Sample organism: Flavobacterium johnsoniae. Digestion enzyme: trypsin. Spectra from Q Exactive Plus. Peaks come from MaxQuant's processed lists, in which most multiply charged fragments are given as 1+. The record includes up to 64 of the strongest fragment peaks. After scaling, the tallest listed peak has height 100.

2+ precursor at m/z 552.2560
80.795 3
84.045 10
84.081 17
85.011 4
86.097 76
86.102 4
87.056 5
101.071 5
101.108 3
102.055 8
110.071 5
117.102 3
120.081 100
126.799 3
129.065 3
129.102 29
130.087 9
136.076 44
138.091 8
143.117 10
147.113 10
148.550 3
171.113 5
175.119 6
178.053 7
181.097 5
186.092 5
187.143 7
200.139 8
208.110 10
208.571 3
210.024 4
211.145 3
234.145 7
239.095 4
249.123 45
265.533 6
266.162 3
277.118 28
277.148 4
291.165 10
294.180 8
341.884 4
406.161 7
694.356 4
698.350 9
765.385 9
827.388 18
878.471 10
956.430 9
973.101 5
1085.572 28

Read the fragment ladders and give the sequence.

The precursor at m/z 552.2560 with charge 2+ has a neutral mass of 1102.497 Da.

y ions read from the C-terminal end; the starting point is water plus a proton (19.018):
y1 147.113: +128.095 = K
y2 234.145: +87.032 = S
y3 291.165: +57.020 = G
y? 698.350: +407.185 = a stretch that the mass alone does not identify
y? 827.388: +129.038 = E
y? 956.430: +129.042 = E
How far from the last y ion to MH+? 147.07 = F

b ladder, read from the N-terminal end, beginning with a proton (1.007):
b2 277.118: +276.111 = possibly E + F
b3 406.161: +129.043 = E

Partial sequence: FEE[gap 407.185]GSK.

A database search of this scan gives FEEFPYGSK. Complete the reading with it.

407.185 Da is FPY, whose residues add up to 407.185.
The whole peptide comes to 1102.497 Da, against 1102.497 measured.

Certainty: confident, 99%
Labelled peaks: immonium E-H2O at 84.045; immonium K-NH3 at 84.081; immonium K at 101.108; immonium E at 102.055; immonium F at 120.081; y1-H2O at 129.102; y1-NH3 at 130.087; immonium Y at 136.076; y1 at 147.113; y2 at 234.145; a2 at 249.123; b2 at 277.118; y3 at 291.165; b3 at 406.161; y6 at 698.350; y7 at 827.388; y8 at 956.430